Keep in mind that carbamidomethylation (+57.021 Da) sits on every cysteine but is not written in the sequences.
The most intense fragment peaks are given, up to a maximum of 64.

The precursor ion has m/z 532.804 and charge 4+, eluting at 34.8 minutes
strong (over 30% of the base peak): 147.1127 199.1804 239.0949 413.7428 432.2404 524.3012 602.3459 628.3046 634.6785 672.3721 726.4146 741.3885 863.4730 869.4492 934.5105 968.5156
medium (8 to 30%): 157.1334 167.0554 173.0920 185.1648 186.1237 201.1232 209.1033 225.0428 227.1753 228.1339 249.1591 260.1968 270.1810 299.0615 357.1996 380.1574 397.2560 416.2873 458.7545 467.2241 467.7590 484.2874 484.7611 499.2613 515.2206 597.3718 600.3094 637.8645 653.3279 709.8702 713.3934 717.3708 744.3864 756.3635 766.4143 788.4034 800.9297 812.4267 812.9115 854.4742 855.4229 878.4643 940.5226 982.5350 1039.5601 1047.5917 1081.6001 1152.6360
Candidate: ILNRDELAGVIAHELSHIK
Match probability: 99%
PTMs: none; Molecular formula: C94H158N28O28; Calculated mass: 2127.1800 Da; Bond coverage: 15 of 18; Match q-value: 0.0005; From protein: Protease HtpX homolog (htpX, B5Y7L8); Residues: 128-146; Protein's organism: Coprothermobacter proteolyticus; Observed mass: 2127.187 Da; Order not shown by the fragments: N3-E6
Fragment ions: 147.1127 [y1]; 199.1804 [a2]; 201.1232 [internal LS]; 209.1033 [internal AH]; 227.1753 [b2]; 228.1339 [internal LN]; 260.1968 [y2]; 270.1810 [internal GVI]; 397.2560 [y3]; 432.2404 [y7^2]; 458.7545 [y8-18^2]; 467.2241 [internal HELS]; 467.7590 [y8^2]; 484.2874 [y4]; 499.2613 [internal LNRD]; 515.2206 [internal NRDE]; 524.3012 [y9^2]; 597.3718 [y5]; 602.3459 [y11^2]; 634.6785 [y17^3]; 637.8645 [y12^2]; 672.3721 [y18^3]; 713.3934 [a6]; 726.4146 [y6]; 741.3885 [b6]; 766.4143 [b14^2]; 854.4742 [b7]; 863.4730 [y7]; 934.5105 [y8]; 982.5350 [b9]; 1047.5917 [y9]; 1081.6001 [b10]

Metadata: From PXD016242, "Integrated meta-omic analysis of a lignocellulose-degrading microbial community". The sample: organism: SEM1b microbial consortium (Ruminiclostridium thermocellum, Coprothermobacter proteolyticus, Methanothermobacter thermautotrophicus and others); material: cells from culture; medium: spruce cellulose medium; time: 13 h. Proteolysis was carried out with trypsin. Data were collected with HCD fragmentation on Q Exactive.